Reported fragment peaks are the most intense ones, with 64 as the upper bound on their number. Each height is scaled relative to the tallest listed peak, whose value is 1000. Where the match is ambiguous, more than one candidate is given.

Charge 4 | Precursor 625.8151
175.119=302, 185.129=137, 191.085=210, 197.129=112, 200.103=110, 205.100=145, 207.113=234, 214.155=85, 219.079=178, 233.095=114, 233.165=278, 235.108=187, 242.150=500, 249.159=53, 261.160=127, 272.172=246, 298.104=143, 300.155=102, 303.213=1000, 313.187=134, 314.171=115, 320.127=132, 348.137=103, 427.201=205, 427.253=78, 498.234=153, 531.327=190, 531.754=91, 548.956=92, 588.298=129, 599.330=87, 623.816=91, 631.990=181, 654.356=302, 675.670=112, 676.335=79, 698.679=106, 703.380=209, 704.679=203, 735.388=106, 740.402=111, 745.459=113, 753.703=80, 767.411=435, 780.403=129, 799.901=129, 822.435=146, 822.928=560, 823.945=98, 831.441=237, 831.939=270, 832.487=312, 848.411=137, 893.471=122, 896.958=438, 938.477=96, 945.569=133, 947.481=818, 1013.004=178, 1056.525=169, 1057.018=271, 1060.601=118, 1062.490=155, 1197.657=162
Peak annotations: 175.12 (y1+ +R), 303.21 (y2+ +K), 531.33 (y4+ +LD), 745.46 (y6+ +TI), 249.16 (y6+++), 832.49 (y7+ +S), 945.57 (y8+ +I), 1060.60 (y9+ +D), 1197.66 (y10+ +H), 599.33 (y10++), 703.38 (y12++ +HA), 767.41 (y14++ +GA), 831.44 (y15++ +Q), 896.96 (y16++ +M), 947.48 (y17++ +T), 631.99 (y17+++), 1013.00 (y18++ +M), 675.67 (y18+++), 1056.53 (y19++ +S), 704.68 (y19+++), 753.70 (y20+++ +F), 242.15 (b3+ +GAI), 822.44 (y15-H2O++), 822.93 (y15-NH3++), 938.48 (y17-H2O++), 214.16 (a3+), 185.13 (AI internal), 191.09 (SM-CO internal), 205.10 (MT-CO internal), 207.11 (FS-CO internal), 219.08 (SM internal), 233.10 (MT internal), 233.17 (IF-CO internal), 235.11 (FS internal), 261.16 (IF internal), 320.13 (SMT internal), 831.94 (y15++ M+1), 1057.02 (y19++ M+1)
Candidate: GAIFSMTMQGAHAHDISTILDKR (confidence 99%)
Modified residues: none
Calculated monoisotopic mass: 2499.2362 Da
Precursor error: -2.0 ppm
Share of listed intensity explained: 73%
Cleavages seen: 16 of 22
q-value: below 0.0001

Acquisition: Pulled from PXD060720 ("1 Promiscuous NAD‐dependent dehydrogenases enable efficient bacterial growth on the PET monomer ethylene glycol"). Biological source: Paracoccus denitrificans SD1. Recorded for this sample: material: cells. For digestion, trypsin was used. MS2 spectra: HCD, acquired on Orbitrap Exploris 480.